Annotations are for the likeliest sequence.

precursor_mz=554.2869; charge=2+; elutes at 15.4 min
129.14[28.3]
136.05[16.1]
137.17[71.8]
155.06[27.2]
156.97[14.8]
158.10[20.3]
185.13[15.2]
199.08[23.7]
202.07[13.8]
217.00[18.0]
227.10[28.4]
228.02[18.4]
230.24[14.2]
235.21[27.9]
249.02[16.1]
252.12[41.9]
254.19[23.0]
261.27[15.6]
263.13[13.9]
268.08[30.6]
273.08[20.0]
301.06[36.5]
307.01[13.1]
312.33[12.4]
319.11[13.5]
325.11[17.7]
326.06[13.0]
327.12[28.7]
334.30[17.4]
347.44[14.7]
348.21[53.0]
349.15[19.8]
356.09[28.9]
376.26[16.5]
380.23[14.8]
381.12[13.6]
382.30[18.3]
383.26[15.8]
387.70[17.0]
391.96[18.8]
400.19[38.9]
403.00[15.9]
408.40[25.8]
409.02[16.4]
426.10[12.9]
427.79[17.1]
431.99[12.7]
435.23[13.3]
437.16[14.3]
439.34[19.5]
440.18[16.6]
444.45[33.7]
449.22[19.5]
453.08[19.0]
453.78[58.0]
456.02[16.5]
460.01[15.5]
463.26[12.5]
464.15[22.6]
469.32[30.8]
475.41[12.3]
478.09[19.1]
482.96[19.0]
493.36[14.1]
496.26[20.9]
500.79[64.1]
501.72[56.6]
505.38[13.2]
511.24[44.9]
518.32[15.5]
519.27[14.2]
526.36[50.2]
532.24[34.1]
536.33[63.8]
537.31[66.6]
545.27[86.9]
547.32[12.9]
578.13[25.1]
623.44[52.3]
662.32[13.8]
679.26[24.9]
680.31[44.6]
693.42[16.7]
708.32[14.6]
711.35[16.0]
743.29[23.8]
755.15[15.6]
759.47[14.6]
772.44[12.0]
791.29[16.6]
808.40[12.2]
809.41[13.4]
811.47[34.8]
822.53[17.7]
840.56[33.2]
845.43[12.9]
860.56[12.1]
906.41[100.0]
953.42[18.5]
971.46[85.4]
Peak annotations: [(155.06, "y1"), (526.36, "y4"), (623.44, "y5"), (312.33, "y5++"), (811.47, "y7"), (971.46, "y8"), (711.35, "b6"), (840.56, "b7"), (953.42, "b8"), (137.17, "y1-H2O"), (380.23, "y3-NH3"), (545.27, "precursor-H2O++")]
First choice: K[+8.0142]C[+57.0215]STPEEIK[+8.0142]
Assignment confidence: 98%
Modified residues: a heavy SILAC label on K1, carbamidomethylation on C2 and a heavy SILAC label on K9
Precursor error: -1.8 ppm
Intensity explained: 20%
Bonds covered: 7 of 8
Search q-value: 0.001
From protein: Destrin (DSTN, P60981)
Position in protein: 22-30
Measured neutral mass: 1106.559 Da

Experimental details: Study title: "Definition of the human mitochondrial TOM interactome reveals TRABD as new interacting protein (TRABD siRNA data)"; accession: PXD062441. The biological material was derived from Homo sapiens. The sample: strain: HEK293 Flp-In T-REx; material: whole cell lysate; medium: SILAC DMEM high glucose with 10% dialyzed FBS; time: 72 h after siRNA transfection; silac mix: TRABD siRNA versus non-targeting siRNA. Proteolysis was carried out with trypsin. Data were collected with HCD fragmentation on Orbitrap Ascend. MS2 resolution: low (0.5 m/z tolerance).